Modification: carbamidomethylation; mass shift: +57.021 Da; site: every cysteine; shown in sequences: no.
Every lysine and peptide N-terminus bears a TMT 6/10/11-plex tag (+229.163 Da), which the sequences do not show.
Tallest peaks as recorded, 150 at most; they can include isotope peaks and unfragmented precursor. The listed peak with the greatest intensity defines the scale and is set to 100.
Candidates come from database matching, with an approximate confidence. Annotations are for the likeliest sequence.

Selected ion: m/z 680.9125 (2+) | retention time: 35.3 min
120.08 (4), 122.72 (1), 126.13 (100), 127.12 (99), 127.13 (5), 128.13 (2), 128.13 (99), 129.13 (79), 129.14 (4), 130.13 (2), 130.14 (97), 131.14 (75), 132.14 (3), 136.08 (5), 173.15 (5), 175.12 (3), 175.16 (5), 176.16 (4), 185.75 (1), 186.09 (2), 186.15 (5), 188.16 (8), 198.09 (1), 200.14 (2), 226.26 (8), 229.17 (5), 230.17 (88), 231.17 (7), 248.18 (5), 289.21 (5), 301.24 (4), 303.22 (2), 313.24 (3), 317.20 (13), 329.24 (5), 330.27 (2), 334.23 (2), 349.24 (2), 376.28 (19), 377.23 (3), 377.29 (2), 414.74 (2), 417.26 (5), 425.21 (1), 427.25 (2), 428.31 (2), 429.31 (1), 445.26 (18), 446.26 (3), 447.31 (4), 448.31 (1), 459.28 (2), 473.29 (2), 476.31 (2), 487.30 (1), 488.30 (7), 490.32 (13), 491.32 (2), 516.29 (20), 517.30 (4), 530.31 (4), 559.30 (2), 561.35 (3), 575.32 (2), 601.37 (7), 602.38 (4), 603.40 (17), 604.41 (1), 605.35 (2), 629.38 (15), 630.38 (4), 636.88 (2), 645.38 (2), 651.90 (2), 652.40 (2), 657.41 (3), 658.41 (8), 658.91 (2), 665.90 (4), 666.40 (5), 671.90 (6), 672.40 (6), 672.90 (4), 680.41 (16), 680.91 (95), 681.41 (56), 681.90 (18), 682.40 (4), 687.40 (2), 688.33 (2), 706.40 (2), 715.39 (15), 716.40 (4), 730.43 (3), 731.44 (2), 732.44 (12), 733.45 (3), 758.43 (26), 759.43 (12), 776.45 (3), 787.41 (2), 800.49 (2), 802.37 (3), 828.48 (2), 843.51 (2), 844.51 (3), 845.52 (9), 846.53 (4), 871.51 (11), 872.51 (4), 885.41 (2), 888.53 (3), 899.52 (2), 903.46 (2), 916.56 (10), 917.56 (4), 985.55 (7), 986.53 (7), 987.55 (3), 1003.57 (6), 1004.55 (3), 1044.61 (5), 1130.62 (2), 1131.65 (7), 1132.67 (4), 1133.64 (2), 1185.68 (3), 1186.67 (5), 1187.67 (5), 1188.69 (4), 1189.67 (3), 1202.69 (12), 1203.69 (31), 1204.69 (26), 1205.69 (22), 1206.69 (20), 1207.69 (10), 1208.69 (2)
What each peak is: y(1) +K (376.28), y(2) +N (490.32), y(3) +L (603.40), y(4) +E (732.44), y(5) +L (845.52), y(6) +A (916.56), y(7) +Q (1044.61), b(1) +S (317.20), b(2) +Q (445.26), b(3) +A (516.29), b(4) +L (629.38), b(5) +E (758.43), b(6) +L (871.51), b(7) +N (985.55), y(2)-NH3 (473.29), b(2)-H2O (427.25), a(1) (289.21), a(2) (417.26), a(3) (488.30), a(5) (730.43), a(6) (843.51), prec-H2O 2+ (671.90), prec-NH3 2+ (672.40), prec 2+ (680.91), cleaved tag (230.17), tag reporter (126.13), tag reporter (127.12), tag reporter (127.13), tag reporter (128.13), tag reporter (128.13), tag reporter (129.13), tag reporter (129.14), tag reporter (130.13), tag reporter (130.14), tag reporter (131.14), tag reporter isotope (132.14), cleaved tag isotope (231.17), b(2) isotope (446.26), y(2) isotope (491.32), b(3) isotope (517.30), y(3) isotope (604.41), b(4) isotope (630.38), prec-NH3 2+ isotope (672.90), prec 2+ isotope (681.41), y(4) isotope (733.45), b(5) isotope (759.43), y(5) isotope (846.53), b(6) isotope (872.51), y(6) isotope (917.56)
Call: SQALELNK
Conf.: confident
Theoretical neutral mass: 1359.8128 Da
Mass error: -1.7 ppm
Backbone bonds with an ion: 7 of 7
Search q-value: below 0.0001
Precursor neutral mass: 1359.810 Da
Order not fixed by the main ion series: none

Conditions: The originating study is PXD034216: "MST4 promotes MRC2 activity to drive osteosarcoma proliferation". The sample was taken from Homo sapiens. The proteins underwent trypsin digestion. Acquisition details: instrument Orbitrap Fusion, fragmentation HCD.